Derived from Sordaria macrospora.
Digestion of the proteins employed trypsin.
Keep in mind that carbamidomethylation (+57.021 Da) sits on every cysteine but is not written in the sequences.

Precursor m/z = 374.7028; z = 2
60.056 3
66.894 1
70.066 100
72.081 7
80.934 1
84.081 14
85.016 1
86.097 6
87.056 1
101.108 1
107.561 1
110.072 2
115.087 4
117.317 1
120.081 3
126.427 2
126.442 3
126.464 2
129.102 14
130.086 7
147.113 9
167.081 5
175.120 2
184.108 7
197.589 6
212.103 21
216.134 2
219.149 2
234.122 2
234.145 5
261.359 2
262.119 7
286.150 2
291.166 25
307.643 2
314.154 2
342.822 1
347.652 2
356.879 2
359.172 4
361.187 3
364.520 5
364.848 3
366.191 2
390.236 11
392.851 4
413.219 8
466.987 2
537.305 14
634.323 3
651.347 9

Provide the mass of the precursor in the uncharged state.
The neutral mass is 747.391 Da, from (m/z − 1.00728) × 2.

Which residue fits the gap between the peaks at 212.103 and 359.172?
For a gap of 147.069, the match is phenylalanine (F), with residue mass 147.068.

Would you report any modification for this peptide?
No.

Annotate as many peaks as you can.
m/z 147.113: y1 +K
m/z 234.145: y2 +S
m/z 291.166: y3 +G
m/z 390.236: y4 +V
m/z 537.305: y5 +F
m/z 651.347: y6 +N
m/z 212.103: b2 +PN
m/z 359.172: b3 +F
m/z 129.102: y1-18
m/z 130.086: y1-17
m/z 216.134: y2-18
m/z 634.323: y6-17
m/z 184.108: a2
m/z 366.191: precursor-17(2+)
m/z 234.122: int NF-28
m/z 262.119: int NF
m/z 361.187: int NFV
m/z 70.066: imm. P
m/z 72.081: imm. V
m/z 84.081: imm. K-17
m/z 87.056: imm. N
m/z 101.108: imm. K
m/z 120.081: imm. F

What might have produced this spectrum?
PNFVGSK
Reliability: 99%

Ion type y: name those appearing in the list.
y1, y2, y3, y4, y5 and y6.

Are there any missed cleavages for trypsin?
The peptide contains none.

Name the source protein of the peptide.
Phosphoglucomutase (SMACR_04221, A0A8S8ZTC5), residues 449 to 455.